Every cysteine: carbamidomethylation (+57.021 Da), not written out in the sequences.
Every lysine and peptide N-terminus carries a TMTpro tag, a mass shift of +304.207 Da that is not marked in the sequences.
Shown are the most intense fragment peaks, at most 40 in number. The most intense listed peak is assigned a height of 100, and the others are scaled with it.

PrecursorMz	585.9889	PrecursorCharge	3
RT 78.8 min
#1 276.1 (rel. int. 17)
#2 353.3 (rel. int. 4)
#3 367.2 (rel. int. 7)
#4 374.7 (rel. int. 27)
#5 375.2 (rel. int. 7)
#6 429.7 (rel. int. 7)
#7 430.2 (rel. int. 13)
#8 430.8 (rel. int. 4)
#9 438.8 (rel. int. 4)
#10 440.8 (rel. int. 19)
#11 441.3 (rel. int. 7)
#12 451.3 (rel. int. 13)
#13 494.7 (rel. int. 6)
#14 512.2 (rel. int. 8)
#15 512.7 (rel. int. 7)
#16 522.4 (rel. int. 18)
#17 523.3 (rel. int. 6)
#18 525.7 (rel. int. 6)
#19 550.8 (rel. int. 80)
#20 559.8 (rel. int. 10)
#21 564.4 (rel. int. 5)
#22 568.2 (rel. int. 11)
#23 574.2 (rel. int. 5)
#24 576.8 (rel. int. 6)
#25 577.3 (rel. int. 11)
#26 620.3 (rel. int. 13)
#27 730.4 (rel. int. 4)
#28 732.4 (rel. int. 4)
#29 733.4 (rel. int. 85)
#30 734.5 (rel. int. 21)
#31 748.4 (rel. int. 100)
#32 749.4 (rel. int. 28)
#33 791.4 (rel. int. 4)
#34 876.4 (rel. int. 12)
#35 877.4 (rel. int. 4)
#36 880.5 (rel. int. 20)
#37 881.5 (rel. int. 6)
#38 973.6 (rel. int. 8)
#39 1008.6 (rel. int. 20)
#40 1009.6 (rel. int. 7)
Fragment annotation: 522.4 y4, 748.4 y6 +PE, 374.7 y6²⁺, 876.4 y7 +Q, 438.8 y7²⁺, 512.2 y8²⁺ +F, 620.3 b2 +EW, 733.4 b3 +L, 880.5 b4 +F, 440.8 b4²⁺, 1008.6 b5 +Q, 791.4 b10²⁺, 730.4 y6-H2O, 429.7 y7-H2O²⁺, 523.3 y4 iso1, 734.5 b3 iso1, 749.4 y6 iso1, 877.4 y7 iso1, 881.5 b4 iso1, 1009.6 b5 iso1
Proposed peptides: {"EWLFQPEPHLR": "confident"}
Elemental formula: C77[13C]7H123N19[15N]2O20
Precursor mass error: +1.1 ppm
Matched intensity: 64%
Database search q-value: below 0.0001
Order not fixed by the main ion series: E1-W2, P6-E7, P8-L10

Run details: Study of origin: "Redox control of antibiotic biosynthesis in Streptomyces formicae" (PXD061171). The sample derives from Streptomyces formicae. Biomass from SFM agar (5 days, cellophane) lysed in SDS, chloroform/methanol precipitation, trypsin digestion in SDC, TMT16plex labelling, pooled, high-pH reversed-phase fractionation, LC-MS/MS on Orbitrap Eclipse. Sample conditions: material: whole-cell biomass; medium: SFM agar; time: 5 days growth. Proteins were proteolysed with trypsin. Fragmentation was carried out by CID, with Orbitrap Eclipse as the instrument. Fragment tolerance: 0.5 m/z.